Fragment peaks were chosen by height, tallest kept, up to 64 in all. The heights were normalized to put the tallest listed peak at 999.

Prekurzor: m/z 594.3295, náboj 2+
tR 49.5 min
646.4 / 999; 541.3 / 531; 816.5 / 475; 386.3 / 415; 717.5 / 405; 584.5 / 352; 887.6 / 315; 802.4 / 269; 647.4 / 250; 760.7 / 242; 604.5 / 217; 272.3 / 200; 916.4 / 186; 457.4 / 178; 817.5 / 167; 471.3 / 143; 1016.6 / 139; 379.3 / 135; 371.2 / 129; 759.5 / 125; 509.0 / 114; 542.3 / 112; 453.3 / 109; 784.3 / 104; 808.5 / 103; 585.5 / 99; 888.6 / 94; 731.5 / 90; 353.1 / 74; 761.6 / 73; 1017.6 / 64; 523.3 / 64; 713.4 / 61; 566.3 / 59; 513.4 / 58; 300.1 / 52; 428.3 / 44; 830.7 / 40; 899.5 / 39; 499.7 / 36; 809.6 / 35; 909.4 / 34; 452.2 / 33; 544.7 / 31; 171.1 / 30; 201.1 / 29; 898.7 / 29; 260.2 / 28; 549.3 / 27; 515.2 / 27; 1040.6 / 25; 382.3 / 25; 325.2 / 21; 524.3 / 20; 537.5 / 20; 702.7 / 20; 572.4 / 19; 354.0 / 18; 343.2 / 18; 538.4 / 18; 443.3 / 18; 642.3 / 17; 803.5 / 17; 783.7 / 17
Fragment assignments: y2 272.3 | y3 386.3 | y4 457.4 | y5 604.5 | y6 717.5 | y7 830.7 | y8 887.6 | b6 471.3 | b7 584.5 | b8 731.5 | b9 802.4 | b10 916.4 | b6-H2O 453.3 | b7-H2O 566.3 | b8-H2O 713.4 | b10-H2O 898.7 | b10-NH3 899.5 | b9 13C 803.5 | y8 13C 888.6
Suggested sequence: ASAAGIIFANPR
Confidence in the match: 99%
Also possible: none
Modifications: none
Chemical formula: C53H86N16O15
Intensity explained: 41%
Bond coverage: 7 of 11
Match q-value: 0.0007
Observed mass: 1186.644 Da
Stretches of unproven order: A1-A4, P11-R12

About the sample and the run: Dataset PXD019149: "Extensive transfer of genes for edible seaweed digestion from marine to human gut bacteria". Biological source: Bacteroides thetaiotaomicron. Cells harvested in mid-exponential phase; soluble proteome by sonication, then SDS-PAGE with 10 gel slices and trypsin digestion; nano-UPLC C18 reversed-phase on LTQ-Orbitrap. Conditions of this sample: strain: 3731. Proteolysis: trypsin. Instrument: LTQ Orbitrap Classic (fragmentation by CID). Fragment m/z values are accurate only to about 0.5.